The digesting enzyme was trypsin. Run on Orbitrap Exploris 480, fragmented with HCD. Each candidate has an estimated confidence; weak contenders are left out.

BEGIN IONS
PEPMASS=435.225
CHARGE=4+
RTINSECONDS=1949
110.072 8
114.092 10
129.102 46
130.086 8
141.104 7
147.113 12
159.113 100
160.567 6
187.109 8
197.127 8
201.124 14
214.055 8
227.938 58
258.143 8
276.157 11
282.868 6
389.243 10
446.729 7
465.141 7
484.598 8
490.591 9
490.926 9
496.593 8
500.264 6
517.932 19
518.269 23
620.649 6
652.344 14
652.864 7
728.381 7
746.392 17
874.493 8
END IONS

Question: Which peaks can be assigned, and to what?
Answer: {"y1": 147.113, "y2": 276.157, "y3": 389.243, "y6": 746.392, "y7": 874.493, "y10(2+)": 652.344, "y12(3+)": 517.932, "b2": 187.109, "y1-18": 129.102, "y1-17": 130.086, "y2-18": 258.143, "y4-18": 500.264, "y6-18": 728.381, "a2": 159.113, "VT internal": 201.124, "y12(3+) M+1": 518.269}

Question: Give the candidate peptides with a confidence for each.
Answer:
#1 SVTM[Oxidation]DKWKDIELEK | 99%

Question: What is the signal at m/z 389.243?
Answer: At m/z 389.243 the ion is y3, which denotes the last 3 residues (LEK), charge 1+.

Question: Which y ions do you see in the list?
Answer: y1, y2, y3, y6, y7, y10 and y12.

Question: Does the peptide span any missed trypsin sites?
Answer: 2; cleavage was missed after K6 and K8.